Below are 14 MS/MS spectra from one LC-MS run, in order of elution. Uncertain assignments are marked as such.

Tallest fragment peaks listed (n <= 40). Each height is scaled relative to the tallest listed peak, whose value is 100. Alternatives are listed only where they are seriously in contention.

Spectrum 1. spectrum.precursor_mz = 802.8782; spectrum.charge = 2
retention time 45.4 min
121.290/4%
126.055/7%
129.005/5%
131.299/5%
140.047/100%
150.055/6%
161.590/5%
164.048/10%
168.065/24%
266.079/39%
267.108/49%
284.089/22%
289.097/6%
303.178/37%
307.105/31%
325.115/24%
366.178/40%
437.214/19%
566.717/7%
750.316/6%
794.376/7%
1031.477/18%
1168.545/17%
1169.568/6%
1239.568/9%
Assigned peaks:
y2 303.178
y9 1031.477
y10 1168.545
b2 267.108
b3 366.178
b4 437.214
Assignment: [+42.0106]-SHVAHGNNQSLDQR (good)
Protein's organism: Nematostella vectensis | Residues whose order the peaks leave open: S1-H2, G6-D12, Q13-R14

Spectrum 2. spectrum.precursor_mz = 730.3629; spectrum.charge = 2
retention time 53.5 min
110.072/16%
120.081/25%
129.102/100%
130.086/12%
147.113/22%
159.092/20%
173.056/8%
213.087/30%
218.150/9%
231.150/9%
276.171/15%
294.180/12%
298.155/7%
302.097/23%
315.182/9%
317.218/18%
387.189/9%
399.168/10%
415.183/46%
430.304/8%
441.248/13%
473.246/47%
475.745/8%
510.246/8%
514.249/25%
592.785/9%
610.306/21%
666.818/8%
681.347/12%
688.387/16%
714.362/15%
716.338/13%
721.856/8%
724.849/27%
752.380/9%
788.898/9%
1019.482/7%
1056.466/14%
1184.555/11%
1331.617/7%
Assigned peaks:
y1 147.113
y2 294.180
y3 441.248
y9 1056.466
y10 1184.555
y10(2+) 592.785
y11 1331.617
b2 276.171
b9 1019.482
b9(2+) 510.246
y1-H2O 129.102
y1-NH3 130.086
p-NH3(2+) 721.856
KEE internal 387.189
imm. F 120.081
Assignment: KFKEENGADFFK (firm)
Protein's organism: Nematostella vectensis | Residues whose order the peaks leave open: E4-D9

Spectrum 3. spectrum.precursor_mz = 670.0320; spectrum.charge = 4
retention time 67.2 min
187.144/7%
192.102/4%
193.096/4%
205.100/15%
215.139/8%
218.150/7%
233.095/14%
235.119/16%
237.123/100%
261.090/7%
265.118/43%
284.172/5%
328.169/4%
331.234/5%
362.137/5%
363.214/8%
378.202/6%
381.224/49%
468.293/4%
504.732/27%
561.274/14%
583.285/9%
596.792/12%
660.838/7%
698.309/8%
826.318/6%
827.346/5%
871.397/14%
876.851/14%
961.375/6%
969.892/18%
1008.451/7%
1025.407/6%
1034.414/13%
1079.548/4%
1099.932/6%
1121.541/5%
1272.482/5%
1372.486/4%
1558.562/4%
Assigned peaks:
y2 284.172
y3 381.224
y5 583.285
y6 698.309
y7 827.346
y12 1272.482
y16(2+) 876.851
y17(2+) 969.892
y18(2+) 1034.414
y19(2+) 1099.932
b2 265.118
b3 378.202
y3-H2O 363.214
y17-NH3(2+) 961.375
y18-H2O(2+) 1025.407
b8-H2O 1008.451
a2 237.123
LT-CO internal 187.144
TM-CO internal 205.100
LT internal 215.139
TM internal 233.095
PH internal 235.119
ME internal 261.090
TME internal 362.137
Assignment: TYLTMEWTNQHGC[+57.0215]GGNEDSDPHK (firm)
Protein's organism: Nematostella vectensis | Residues whose order the peaks leave open: T1-Y2, T8-H11, G12-N16, S19-D20, H22-K23

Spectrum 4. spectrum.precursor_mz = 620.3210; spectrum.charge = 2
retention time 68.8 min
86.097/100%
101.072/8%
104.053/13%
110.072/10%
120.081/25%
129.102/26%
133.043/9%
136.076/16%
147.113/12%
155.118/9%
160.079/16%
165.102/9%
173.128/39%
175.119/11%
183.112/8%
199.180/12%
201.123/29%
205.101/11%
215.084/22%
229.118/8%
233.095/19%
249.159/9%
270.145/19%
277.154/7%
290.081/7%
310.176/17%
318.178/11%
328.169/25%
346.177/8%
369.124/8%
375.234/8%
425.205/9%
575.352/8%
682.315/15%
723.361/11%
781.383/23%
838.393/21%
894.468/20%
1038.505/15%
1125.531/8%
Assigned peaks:
y1 147.113
y3 318.178
y6 682.315
y7 781.383
y8 894.468
b2 233.095
b3 346.177
y1-H2O 129.102
b2-H2O 215.084
b3-H2O 328.169
a2 205.101
imm. L/I 86.097
imm. M 104.053
imm. Y 136.076
Assignment: MTIIVNSYNGK (firm)
Residues whose order the peaks leave open: M1-T2, N6-Y8, N9-G10

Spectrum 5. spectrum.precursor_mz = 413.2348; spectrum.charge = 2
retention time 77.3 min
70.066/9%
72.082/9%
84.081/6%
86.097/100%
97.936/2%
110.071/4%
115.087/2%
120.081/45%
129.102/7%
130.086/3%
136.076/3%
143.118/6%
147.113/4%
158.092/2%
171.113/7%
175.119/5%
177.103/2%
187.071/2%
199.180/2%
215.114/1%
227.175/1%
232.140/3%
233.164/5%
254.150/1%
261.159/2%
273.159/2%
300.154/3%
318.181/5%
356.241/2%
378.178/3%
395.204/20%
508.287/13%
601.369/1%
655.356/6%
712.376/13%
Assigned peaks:
y1 175.119
y2 232.140
y3 395.204
y4 508.287
y5 655.356
y6 712.376
b2 171.113
b3 318.181
y1-NH3 158.092
y2-NH3 215.114
y3-NH3 378.178
a2 143.118
FL-CO internal 233.164
FL internal 261.159
imm. L/I 86.097
imm. F 120.081
imm. Y 136.076
Assignment: LGFLYGR (firm)
Residues whose order the peaks leave open: none

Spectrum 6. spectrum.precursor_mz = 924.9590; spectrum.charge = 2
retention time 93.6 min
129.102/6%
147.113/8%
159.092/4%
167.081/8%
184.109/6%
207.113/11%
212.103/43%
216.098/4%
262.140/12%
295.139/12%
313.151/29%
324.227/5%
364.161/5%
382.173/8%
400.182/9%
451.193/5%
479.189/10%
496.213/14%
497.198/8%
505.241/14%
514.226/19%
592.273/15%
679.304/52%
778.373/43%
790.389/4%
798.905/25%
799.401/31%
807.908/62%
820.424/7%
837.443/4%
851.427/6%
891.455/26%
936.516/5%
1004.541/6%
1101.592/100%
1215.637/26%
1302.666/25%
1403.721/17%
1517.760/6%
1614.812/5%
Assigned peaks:
y1 147.113
y2 262.140
y4 505.241
y5 592.273
y6 679.304
y7 778.373
y8 891.455
y9 1004.541
y10 1101.592
y11 1215.637
y12 1302.666
y13 1403.721
y14 1517.760
y15 1614.812
y15(2+) 807.908
y16(2+) 851.427
y1-H2O 129.102
y15-H2O(2+) 798.905
y15-NH3(2+) 799.401
a2 207.113
PN-CO internal 184.109
PN internal 212.103
NT internal 216.098
PNT-H2O internal 295.139
PNT internal 313.151
PII internal 324.227
SPNT internal 400.182
PNTSN internal 514.226
imm. W 159.092
Assignment: FSPNTSNPIIVSSGWDK (firm)
Protein's organism: Nematostella vectensis | Residues whose order the peaks leave open: G14-W15

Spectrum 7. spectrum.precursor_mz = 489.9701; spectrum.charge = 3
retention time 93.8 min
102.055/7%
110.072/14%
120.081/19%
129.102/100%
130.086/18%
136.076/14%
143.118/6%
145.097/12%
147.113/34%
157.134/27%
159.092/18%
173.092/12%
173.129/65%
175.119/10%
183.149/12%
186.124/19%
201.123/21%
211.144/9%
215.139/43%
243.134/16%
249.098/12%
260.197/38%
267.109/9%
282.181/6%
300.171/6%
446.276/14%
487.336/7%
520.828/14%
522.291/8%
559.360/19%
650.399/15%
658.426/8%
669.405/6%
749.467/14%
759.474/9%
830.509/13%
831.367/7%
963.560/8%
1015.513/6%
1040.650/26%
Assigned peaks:
y1 147.113
y2 260.197
y3 446.276
y4 559.360
y5 658.426
y6 759.474
y7 830.509
y9 1040.650
y9(2+) 520.828
b2 243.134
y1-H2O 129.102
y1-NH3 130.086
a2 215.139
PLA internal 282.181
imm. E 102.055
imm. W 159.092
Assignment: LEGKPLATVLWLK (firm)
Protein's organism: Nematostella vectensis | Residues whose order the peaks leave open: L1-E2, G3-K4, P5-L6

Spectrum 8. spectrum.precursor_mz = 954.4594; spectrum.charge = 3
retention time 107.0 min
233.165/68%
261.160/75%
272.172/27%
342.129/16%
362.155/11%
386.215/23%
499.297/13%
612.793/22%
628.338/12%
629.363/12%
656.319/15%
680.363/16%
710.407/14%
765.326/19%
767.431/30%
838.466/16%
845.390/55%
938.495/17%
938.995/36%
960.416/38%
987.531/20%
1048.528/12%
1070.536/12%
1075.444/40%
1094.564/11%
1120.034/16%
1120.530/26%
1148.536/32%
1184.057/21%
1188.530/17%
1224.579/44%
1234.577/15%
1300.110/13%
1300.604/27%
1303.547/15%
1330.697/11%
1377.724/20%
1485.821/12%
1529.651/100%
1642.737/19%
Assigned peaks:
y5 656.319
y10 1224.579
y10(2+) 612.793
b10-NH3 1094.564
Assignment: KYQPNGPLVNSEFYPGWLDHWGEK (tentative)

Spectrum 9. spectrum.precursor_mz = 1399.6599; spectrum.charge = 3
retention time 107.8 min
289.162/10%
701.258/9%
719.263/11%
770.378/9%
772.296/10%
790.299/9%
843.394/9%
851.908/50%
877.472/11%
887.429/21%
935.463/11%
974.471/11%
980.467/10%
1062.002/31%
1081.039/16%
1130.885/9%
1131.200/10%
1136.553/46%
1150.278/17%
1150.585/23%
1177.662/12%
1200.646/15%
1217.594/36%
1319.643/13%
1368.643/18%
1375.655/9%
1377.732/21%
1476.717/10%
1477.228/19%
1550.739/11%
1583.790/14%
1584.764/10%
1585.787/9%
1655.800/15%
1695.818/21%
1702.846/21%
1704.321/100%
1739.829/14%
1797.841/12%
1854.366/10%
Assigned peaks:
y3 289.162
y8 935.463
y15(2+) 851.908
y16(2+) 887.429
y17(2+) 980.467
y18(2+) 1062.002
y21(2+) 1217.594
y23(2+) 1319.643
y26(2+) 1476.717
y29(2+) 1655.800
y30(2+) 1704.321
y31(2+) 1739.829
y33(2+) 1854.366
b7 719.263
b8 790.299
y15-NH3(2+) 843.394
y30-NH3(2+) 1695.818
b7-H2O 701.258
b8-H2O 772.296
y26(2+) 13C 1477.228
Assignment: MDATANDAPPNFSVQGFPTIYWAPANNKENPEKYEGGR (good)
Protein's organism: Nematostella vectensis | Residues whose order the peaks leave open: M1-A5, N6-D7, P10-F12, S13-Q15, G16-F17, P18-I20, P24-N30, P31-E35, G36-R38

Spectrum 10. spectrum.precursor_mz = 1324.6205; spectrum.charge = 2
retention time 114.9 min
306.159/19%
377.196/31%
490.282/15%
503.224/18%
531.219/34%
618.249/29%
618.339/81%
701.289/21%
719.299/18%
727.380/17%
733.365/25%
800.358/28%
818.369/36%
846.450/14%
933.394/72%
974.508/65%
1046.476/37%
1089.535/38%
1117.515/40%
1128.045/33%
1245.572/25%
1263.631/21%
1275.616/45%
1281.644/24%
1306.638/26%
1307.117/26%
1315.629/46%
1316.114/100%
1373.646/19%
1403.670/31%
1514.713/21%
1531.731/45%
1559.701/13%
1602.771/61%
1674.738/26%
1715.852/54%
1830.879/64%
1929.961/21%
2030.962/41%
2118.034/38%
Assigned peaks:
y2 306.159
y3 377.196
y4 490.282
y5 618.339
y6 733.365
y7 846.450
y8 974.508
y9 1089.535
y10 1275.616
y11 1403.670
y12 1531.731
y13 1602.771
y14 1715.852
y15 1830.879
y16 1929.961
y18 2118.034
y19(2+) 1128.045
b4 531.219
b5 618.249
b6 719.299
b7 818.369
b8 933.394
b9 1046.476
b10 1117.515
b11 1245.572
b13 1559.701
b14 1674.738
y12-NH3 1514.713
b6-H2O 701.289
b7-H2O 800.358
a4 503.224
p-H2O(2+) 1315.629
p-NH3(2+) 1316.114
Assignment: YTEHSTVDLAQQWDQLDQLAMR (firm)
Protein's organism: Nematostella vectensis | Residues whose order the peaks leave open: Y1-E3, M21-R22

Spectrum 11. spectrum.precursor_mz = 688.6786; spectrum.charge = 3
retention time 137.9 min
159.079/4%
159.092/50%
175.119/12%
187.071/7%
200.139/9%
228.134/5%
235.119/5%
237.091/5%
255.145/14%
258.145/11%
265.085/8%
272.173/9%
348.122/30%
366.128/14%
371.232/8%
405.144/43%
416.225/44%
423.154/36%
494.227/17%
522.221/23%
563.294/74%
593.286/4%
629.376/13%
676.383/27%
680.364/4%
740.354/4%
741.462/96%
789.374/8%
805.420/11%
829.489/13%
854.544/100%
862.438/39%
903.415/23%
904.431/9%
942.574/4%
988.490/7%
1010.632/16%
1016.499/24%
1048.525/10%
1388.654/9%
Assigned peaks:
y1 175.119
y2 272.173
y4 416.225
y5 563.294
y6 676.383
y7 805.420
y8 862.438
y9 1048.525
b2 228.134
b5 593.286
b6 740.354
b7 903.415
b8 1016.499
b11 1388.654
y2-NH3 255.145
a2 200.139
GE internal 187.071
PH internal 235.119
PHMFYL internal 789.374
imm. W 159.092
Assignment: NLPHMFYLWGEIFGSPR (firm)
Protein's organism: Nematostella vectensis | Residues whose order the peaks leave open: N1-L2, P3-M5, G14-S15

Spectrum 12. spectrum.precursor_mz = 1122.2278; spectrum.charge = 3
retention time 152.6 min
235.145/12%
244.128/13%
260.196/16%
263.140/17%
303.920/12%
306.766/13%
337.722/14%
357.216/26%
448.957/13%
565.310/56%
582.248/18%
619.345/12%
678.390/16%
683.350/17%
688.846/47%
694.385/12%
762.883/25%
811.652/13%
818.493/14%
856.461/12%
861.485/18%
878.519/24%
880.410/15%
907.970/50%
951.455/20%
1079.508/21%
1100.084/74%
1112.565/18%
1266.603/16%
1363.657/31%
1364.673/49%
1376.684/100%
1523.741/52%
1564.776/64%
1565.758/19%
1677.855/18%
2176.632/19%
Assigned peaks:
y4 582.248
y7 880.410
y8 951.455
y9 1079.508
y12 1376.684
y12(2+) 688.846
y13 1523.741
b2 263.140
b7 861.485
b10 1266.603
b11(2+) 683.350
y23-NH3(2+) 1364.673
a2 235.145
DLK internal 357.216
Assignment: VYIEDLKEEFVTDFIFPSLQANAIYEDR (good)
Protein's organism: Nematostella vectensis | Residues whose order the peaks leave open: V1-Y2, I3-K7, E8-F10, T12-I15, P17-L19, N22-I24, Y25-R28

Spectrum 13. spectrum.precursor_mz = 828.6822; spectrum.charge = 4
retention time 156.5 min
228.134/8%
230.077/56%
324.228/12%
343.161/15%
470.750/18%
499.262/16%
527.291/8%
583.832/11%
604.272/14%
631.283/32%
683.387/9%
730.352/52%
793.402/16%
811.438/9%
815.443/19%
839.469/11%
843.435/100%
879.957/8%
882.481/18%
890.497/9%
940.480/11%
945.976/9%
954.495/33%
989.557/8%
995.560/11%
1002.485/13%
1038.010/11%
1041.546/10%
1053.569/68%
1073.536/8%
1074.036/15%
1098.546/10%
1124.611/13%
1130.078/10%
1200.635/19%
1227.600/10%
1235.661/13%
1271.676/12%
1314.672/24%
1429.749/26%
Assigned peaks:
y4 499.262
y6 683.387
y7 811.438
y8 882.481
y9 995.560
y10 1124.611
y11 1271.676
y13 1429.749
y16(2+) 879.957
y18(2+) 1002.485
y19(2+) 1038.010
y20(2+) 1073.536
y21(2+) 1130.078
b5 631.283
b6 730.352
b7 843.435
b8 940.480
b8(2+) 470.750
b9 1053.569
b9(2+) 527.291
b10(2+) 583.832
a7 815.443
IPI internal 324.228
y20(2+) 13C 1074.036
Assignment: RFPDDVIPIIAANMDTIGTFELAQALSQHK (firm)
Protein's organism: Nematostella vectensis | Residues whose order the peaks leave open: R1-D5, N13-M14, D15-I17, G18-T19, A25-L26, S27-K30

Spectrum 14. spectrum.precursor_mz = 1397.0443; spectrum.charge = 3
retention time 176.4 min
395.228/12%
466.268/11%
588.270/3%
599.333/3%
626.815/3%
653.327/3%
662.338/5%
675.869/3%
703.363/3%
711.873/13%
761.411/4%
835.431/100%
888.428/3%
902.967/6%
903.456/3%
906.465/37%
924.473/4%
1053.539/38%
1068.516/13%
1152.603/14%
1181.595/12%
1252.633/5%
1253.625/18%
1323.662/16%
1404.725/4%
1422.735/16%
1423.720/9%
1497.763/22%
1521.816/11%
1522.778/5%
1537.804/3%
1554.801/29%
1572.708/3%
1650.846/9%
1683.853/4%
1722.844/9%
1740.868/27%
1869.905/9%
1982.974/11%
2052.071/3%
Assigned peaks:
y3 395.228
y4 466.268
y8 835.431
y9 906.465
y10 1053.539
y11 1152.603
y14 1497.763
y15 1554.801
y16 1683.853
y17 1740.868
y18 1869.905
y19 1982.974
b9 1068.516
b10 1181.595
b11 1252.633
b11(2+) 626.815
b12 1323.662
b12(2+) 662.338
b13 1422.735
b13(2+) 711.873
b14 1521.816
b14(2+) 761.411
b15 1650.846
b24(2+) 1253.625
y17-H2O 1722.844
b12-H2O(2+) 653.327
b13-H2O 1404.725
b13-NH3(2+) 703.363
b17-H2O(2+) 902.967
b17-NH3(2+) 903.456
Assignment: EQPQHFSTLLAAVVEATLDGVLEGEGPFTVFAPSNAAFTK (good)
Protein's organism: Nematostella vectensis | Residues whose order the peaks leave open: E1-L9, A16-V21, P27-T29, P33-A36, F38-K40

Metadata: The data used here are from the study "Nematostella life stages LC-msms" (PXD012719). Source species: Nematostella vectensis. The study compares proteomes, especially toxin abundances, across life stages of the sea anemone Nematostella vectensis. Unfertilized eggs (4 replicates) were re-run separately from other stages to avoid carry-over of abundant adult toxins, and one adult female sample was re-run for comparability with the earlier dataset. Enzyme: trypsin. Spectra from Q Exactive, fragmentation method HCD.